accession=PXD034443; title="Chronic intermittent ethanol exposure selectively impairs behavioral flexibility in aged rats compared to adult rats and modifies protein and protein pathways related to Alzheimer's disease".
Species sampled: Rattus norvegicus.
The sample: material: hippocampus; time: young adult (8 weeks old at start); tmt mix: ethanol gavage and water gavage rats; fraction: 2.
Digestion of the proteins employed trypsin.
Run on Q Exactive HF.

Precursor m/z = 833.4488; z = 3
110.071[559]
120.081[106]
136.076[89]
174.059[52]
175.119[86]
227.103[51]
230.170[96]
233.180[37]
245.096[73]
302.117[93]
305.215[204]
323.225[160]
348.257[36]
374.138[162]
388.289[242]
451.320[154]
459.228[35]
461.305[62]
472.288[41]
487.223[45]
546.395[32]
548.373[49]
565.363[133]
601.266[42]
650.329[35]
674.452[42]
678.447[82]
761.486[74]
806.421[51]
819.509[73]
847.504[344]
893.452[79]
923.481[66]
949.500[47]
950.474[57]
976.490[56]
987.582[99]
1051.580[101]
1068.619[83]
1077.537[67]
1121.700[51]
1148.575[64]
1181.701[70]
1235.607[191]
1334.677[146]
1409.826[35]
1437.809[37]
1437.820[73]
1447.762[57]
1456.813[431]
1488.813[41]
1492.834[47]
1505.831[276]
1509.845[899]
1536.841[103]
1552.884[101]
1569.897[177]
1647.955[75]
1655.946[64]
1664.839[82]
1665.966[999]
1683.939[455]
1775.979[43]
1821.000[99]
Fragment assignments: y1 +K[TMTpro] = 451.320; y2 +N = 565.363; y3 +L = 678.447; y6 +PEM[Oxidation] = 1051.580; b1 +[Acetyl]-M = 174.059; b2 +Q = 302.117; b4 +LK[TMTpro] = 847.504; b9 = 1447.762; y4-CH4SO = 761.486; y6-CH4SO = 987.582; a4 = 819.509; cleaved tag = 305.215
Best match: [Acetyl]-MQLK[TMTpro]PM[Oxidation]EINPEM[Oxidation]LNK[TMTpro]
Estimated probability: 0.90
Modified residues: acetylation on the N-terminus, a TMTpro tag on K4, oxidation on M6, oxidation on M12 and a TMTpro tag on K15 | Mass error: +0.2 ppm | Share of listed intensity explained: 17% | Bonds covered: 7 of 14 | Source protein: Ubiquitin carboxyl-terminal hydrolase isozyme L1 (Uchl1, Q00981) | Protein's organism: Rattus norvegicus